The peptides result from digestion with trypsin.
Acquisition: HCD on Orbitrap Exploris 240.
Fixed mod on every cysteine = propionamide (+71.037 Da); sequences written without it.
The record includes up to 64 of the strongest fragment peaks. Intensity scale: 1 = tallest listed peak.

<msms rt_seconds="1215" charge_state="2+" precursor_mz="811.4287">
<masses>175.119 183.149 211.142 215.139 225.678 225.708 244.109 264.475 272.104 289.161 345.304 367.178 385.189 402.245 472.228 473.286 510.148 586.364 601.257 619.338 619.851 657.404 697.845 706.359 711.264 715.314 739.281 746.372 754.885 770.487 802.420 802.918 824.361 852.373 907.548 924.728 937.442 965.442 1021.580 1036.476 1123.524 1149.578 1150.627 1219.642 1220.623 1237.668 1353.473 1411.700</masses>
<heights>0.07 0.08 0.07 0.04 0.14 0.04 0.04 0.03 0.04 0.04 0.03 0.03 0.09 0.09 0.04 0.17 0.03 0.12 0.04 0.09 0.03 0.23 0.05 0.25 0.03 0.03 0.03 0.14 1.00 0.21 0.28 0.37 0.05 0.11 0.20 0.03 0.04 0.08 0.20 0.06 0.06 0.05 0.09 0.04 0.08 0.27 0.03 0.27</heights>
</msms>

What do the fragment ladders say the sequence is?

Precursor: m/z 811.4287; charge: 2+; neutral mass: 1620.843 Da.

y series, C-terminal end first, starting from the mass of water plus a proton (19.018):
y1 175.119: +156.101 = R
y2 289.161: +114.042 = N
y3 402.245: +113.084 = L/I
y4 473.286: +71.041 = A
y5 586.364: +113.078 = L/I
y6 657.404: +71.040 = A
y7 770.487: +113.083 = L/I
y8 907.548: +137.061 = H
y9 1021.580: +114.032 = N
y10 1150.627: +129.047 = E
y11 1237.668: +87.041 = S
y12 1411.700: +174.032 = C(+71.04)
Final y -> MH+: 210.15 = a mass that would fit L/I + P

b ladder, starting at 1.007 for a proton, read from the N-terminus:
b2 211.142: +210.135 = a mass that would fit L/I + P
b3 385.189: +174.047 = C(+71.04)
b4 472.228: +87.039 = S
b5 601.257: +129.029 = E
b6 715.314: +114.057 = N
b7 852.373: +137.059 = H
b8 965.442: +113.069 = L/I
b9 1036.476: +71.034 = A
b10 1149.578: +113.102 = L/I
b11 1220.623: +71.045 = A
The gap from the last b ion to the whole peptide (MH+, less water) is 383.22, which corresponds to unidentified residues

So far the sequence reads <gap 210.135>CSENHLALALNR, with masses in place of the unread parts. Any L could be I.

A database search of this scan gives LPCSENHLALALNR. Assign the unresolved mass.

- LP: calculated 210.137, observed 210.135
Its calculated mass is 1620.841 Da, and the precursor gives 1620.843.

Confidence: very strong
Fragment assignments: 754.885 y13^2+, 802.918 p-NH3^2+, 802.420 p-H2O^2+, 1411.700 y12, 1237.668 y11, 706.359 y12^2+, 657.404 y6, 770.487 y7, 1021.580 y9, 907.548 y8, 473.286 y4, 746.372 y13-NH3^2+, 586.364 y5, 852.373 b7, 1150.627 y10, 385.189 b3, 402.245 y3, 619.338 y11^2+, 1220.623 b11, 183.149 a2, 965.442 b8, 175.119 y1, 211.142 b2, 1036.476 b9, 697.845 y12-NH3^2+, 1149.578 b10, 272.104 int PC, 289.161 y2, 601.257 b5, 244.109 int PC-CO, 1219.642 y11-H2O, 472.228 b4, 739.281 int PCSENH, 367.178 b3-H2O, 715.314 b6